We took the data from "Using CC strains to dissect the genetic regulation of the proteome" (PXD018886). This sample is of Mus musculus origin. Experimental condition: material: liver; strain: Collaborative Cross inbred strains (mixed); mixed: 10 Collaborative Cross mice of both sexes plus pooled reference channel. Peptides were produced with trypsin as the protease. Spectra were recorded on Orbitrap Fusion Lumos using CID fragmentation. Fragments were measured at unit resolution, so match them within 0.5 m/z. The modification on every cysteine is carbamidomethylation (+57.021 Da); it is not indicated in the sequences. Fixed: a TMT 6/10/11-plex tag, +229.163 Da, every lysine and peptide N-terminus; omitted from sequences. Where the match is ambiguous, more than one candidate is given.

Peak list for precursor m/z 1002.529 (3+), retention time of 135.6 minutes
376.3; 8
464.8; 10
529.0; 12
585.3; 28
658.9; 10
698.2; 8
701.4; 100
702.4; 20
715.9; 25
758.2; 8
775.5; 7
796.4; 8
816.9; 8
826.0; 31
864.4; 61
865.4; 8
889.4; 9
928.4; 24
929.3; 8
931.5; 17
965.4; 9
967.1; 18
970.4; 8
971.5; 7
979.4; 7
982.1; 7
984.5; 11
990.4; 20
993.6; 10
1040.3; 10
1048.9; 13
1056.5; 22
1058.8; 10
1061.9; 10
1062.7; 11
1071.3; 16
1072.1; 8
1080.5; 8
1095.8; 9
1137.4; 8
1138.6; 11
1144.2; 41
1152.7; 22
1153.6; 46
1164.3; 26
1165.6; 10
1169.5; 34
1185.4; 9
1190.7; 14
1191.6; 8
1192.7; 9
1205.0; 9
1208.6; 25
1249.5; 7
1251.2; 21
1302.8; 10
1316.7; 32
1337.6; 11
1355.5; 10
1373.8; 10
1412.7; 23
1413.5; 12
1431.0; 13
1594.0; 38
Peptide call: QLATDAVQIFGGYGFNTEYPVEK - high, 99%
Elemental formula: C133[13C]8H211N29[15N]2O41
Cleavages seen: 15 of 22
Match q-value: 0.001
From protein: Medium-chain specific acyl-CoA dehydrogenase, mitochondrial (Acadm, P45952)
Termini: one end was not made by the enzyme
Fragment ions:
376.3; 8 = y1
464.8; 10 = unassigned
529.0; 12 = unassigned
585.3; 28 = unassigned
658.9; 10 = unassigned
698.2; 8 = unassigned
701.4; 100 = y4
702.4; 20 = y4 isotope
715.9; 25 = b12++
758.2; 8 = b5
775.5; 7 = unassigned
796.4; 8 = unassigned
816.9; 8 = unassigned
826.0; 31 = b14++
864.4; 61 = y5
865.4; 8 = y5 isotope
889.4; 9 = unassigned
928.4; 24 = b7
929.3; 8 = b7 isotope
931.5; 17 = unassigned
965.4; 9 = unassigned
967.1; 18 = unassigned
970.4; 8 = unassigned
971.5; 7 = unassigned
979.4; 7 = unassigned
982.1; 7 = unassigned
984.5; 11 = unassigned
990.4; 20 = unassigned
993.6; 10 = y6
1040.3; 10 = unassigned
1048.9; 13 = unassigned
1056.5; 22 = b8
1058.8; 10 = unassigned
1061.9; 10 = unassigned
1062.7; 11 = b18-H2O++
1071.3; 16 = unassigned
1072.1; 8 = unassigned
1080.5; 8 = unassigned
1095.8; 9 = unassigned
1137.4; 8 = unassigned
1138.6; 11 = unassigned
1144.2; 41 = b19-H2O++
1152.7; 22 = unassigned
1153.6; 46 = unassigned
1164.3; 26 = unassigned
1165.6; 10 = unassigned
1169.5; 34 = b9
1185.4; 9 = unassigned
1190.7; 14 = unassigned
1191.6; 8 = unassigned
1192.7; 9 = b20-H2O++
1205.0; 9 = unassigned
1208.6; 25 = y8
1249.5; 7 = unassigned
1251.2; 21 = b21++
1302.8; 10 = unassigned
1316.7; 32 = b10
1337.6; 11 = y9-H2O
1355.5; 10 = y9
1373.8; 10 = b11
1412.7; 23 = y10
1413.5; 12 = y10 isotope
1431.0; 13 = unassigned
1594.0; 38 = b13